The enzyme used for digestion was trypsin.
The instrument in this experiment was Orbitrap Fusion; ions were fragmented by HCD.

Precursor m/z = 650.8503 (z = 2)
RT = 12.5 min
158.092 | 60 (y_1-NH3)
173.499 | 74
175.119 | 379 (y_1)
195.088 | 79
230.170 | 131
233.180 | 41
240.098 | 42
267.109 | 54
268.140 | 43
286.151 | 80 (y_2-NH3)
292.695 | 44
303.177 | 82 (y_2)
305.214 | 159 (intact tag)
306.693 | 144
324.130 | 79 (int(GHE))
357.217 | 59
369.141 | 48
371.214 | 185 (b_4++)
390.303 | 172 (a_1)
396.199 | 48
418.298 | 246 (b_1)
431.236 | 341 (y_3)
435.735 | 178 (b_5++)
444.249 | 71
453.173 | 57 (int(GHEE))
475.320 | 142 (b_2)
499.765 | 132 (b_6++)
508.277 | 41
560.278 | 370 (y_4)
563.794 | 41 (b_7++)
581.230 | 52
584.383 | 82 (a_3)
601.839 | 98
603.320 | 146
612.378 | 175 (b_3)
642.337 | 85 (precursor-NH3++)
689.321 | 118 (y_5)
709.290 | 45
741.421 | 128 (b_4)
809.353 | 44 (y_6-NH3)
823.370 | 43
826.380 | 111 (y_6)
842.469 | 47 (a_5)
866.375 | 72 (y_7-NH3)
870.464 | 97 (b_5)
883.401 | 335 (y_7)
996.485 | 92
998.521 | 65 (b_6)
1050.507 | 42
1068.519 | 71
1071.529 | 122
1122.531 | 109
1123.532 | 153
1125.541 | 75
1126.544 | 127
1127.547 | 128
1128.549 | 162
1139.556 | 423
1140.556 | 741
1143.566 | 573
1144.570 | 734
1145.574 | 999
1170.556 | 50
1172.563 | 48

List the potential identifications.
(+304.21)-LGHEEQQR [0.99]

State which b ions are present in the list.
b1, b2, b3, b4, b5, b6 and b7.